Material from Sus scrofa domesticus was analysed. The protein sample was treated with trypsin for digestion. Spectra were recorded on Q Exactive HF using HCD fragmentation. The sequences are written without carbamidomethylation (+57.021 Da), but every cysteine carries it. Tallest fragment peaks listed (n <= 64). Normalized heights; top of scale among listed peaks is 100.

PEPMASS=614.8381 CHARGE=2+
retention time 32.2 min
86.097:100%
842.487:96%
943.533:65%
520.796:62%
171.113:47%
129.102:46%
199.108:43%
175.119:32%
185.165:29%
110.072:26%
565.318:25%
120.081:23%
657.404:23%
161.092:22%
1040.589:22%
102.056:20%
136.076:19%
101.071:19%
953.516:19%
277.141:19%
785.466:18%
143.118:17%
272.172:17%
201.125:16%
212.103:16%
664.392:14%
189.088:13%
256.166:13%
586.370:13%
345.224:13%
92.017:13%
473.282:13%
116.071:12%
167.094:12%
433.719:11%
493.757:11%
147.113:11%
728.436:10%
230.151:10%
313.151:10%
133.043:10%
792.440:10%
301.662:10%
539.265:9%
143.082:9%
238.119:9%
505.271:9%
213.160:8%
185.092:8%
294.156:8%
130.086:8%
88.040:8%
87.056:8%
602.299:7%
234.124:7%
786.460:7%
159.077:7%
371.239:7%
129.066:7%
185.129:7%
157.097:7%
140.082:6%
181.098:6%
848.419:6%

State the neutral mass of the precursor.
1227.662 Da = 2 × (m/z − 1.00728).

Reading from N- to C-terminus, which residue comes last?
Arginine, symbol R.

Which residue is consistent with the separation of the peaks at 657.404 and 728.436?
For a gap of 71.032, the match is alanine (A), with residue mass 71.037.

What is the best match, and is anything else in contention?
* TSPTGGAALQGLR: very high, 99%

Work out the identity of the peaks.
immonium L/I 86.097, y(9) 842.487, y(10) 943.533, y(11)^2+ 520.796, int(GL) 171.113, int(PT) 199.108, y(1) 175.119, y(6) 657.404, a(2) 161.092, y(11) 1040.589, immonium Q 101.071, y(8) 785.466, int(GL-CO) 143.118, b(2) 189.088, int(AAL) 256.166, y(5) 586.370, y(3) 345.224, y(4) 473.282, y(7) 728.436, int(PTGG) 313.151, int(AA) 143.082, int(SP) 185.092, int(TG) 159.077, int(GA) 129.066, int(AL) 185.129, int(SP-CO) 157.097, int(PT-H2O) 181.098

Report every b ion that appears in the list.
b2.

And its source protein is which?
Latent-transforming growth factor beta-binding protein 1 (LTBP1, A0A8D1U1W6), residues 79 to 91 (not unique: other genes encoding it, 4).

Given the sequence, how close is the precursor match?
Error +3.7 ppm vs. calculated m/z 614.8359.